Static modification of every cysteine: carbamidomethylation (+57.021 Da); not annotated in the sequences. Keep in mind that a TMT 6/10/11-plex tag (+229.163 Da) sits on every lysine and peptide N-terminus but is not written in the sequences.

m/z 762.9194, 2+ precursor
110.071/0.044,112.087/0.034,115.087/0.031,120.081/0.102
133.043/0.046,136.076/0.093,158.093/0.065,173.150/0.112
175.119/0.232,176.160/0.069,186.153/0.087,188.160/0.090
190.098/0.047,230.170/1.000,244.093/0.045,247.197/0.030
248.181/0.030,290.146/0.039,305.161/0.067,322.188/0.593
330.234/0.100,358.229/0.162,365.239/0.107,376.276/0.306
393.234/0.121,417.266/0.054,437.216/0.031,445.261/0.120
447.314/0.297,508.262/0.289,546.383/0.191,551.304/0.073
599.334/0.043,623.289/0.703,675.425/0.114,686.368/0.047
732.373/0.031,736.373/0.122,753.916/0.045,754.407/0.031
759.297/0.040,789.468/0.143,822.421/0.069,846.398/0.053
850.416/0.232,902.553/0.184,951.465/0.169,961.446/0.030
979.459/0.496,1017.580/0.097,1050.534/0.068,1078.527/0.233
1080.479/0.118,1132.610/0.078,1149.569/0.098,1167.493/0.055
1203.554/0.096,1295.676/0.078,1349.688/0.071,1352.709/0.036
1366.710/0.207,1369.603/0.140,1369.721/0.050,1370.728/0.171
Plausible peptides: {"YDDLNEVAK": "99%"}
Formula: C62[13C]8H111N13[15N]2O22; Calculated monoisotopic mass: 1523.8237 Da; Precursor mass error: +0.3 ppm; Cleavages seen: 8 of 8; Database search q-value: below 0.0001; Observed mass: 1523.824 Da; Residues whose order the peaks leave open: none
Identified fragments: {"230.170": "tag ion", "623.289": "b3", "979.459": "b6", "376.276": "y1", "447.314": "y2", "508.262": "b2", "1078.527": "b7", "850.416": "b5", "546.383": "y3", "902.553": "y6", "951.465": "a6", "789.468": "y5", "736.373": "b4", "393.234": "b1", "675.425": "y4", "365.239": "a1", "1149.569": "b8", "1017.580": "y7", "136.076": "immonium Y", "1132.610": "y8", "822.421": "a5", "1050.534": "a7", "753.916": "parent-H2O²⁺", "244.093": "NE internal", "754.407": "parent-NH3²⁺", "961.446": "b6-H2O"}

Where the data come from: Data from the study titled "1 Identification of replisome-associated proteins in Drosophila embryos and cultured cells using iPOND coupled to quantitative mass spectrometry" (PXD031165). This one is from Drosophila melanogaster. Conditions of this sample: extract: iPOND streptavidin pull-down of EdU-labelled nascent chromatin; multiplexed conditions: EdU pulse and thymidine chase replicates. Digest: trypsin. Spectra were acquired by HCD fragmentation.